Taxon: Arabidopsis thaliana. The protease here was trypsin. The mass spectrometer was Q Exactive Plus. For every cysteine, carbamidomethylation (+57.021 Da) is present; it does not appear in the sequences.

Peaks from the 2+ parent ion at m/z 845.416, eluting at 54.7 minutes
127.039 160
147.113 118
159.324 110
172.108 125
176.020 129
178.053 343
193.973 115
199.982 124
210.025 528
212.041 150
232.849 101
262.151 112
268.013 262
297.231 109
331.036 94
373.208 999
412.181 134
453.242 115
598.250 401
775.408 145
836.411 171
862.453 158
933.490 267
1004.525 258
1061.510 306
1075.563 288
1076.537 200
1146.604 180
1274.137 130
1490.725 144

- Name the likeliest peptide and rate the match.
  QATENAAAASSTTIPEK (confidence 99%)

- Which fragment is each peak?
  y3 (373.208), b6-NH3 (598.250), y11 (1075.563), y9 (933.490), y10 (1004.525), y12 (1146.604), p-H2O++ (836.411), y8 (862.453), y15 (1490.725), b4-H2O (412.181), a2 (172.108), y1 (147.113)

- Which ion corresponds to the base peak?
  m/z 373.208 = y3; the last 3 residues (PEK), charge 1+.

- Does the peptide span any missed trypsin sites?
  It has none.

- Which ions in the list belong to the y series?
  y1, y3, y8, y9, y10, y11, y12 and y15.